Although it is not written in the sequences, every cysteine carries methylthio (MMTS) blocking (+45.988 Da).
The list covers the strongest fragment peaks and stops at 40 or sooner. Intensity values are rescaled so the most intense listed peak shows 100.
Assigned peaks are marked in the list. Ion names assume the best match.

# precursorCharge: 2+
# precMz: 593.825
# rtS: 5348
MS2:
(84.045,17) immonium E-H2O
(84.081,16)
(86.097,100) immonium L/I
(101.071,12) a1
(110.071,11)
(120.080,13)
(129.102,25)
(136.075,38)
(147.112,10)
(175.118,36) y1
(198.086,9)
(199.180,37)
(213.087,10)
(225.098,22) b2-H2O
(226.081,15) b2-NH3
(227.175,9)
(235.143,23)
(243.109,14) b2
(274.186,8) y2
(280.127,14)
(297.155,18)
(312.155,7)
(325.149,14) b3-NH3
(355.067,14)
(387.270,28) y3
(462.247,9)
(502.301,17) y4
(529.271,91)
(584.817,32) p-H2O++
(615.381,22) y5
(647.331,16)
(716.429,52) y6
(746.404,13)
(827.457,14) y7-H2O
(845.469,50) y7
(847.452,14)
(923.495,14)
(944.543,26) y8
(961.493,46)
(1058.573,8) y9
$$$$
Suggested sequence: QNVETLDIVR, probability 0.99
Modifications: none | Molecular formula: C50H87N15O18 | Calculated monoisotopic mass: 1185.6354 Da | Explained intensity: 51% | Organism: Saccharomyces cerevisiae | Neutral mass: 1185.635 Da | Order not fixed by the main ion series: none

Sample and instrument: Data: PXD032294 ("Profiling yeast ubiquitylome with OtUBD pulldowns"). The origin of the sample is Saccharomyces cerevisiae. The sample: material: whole cell lysate, affinity pulldown eluate; medium: YPD; time: mid-exponential phase. The protein sample was treated with trypsin for digestion. These spectra were measured on Q Exactive.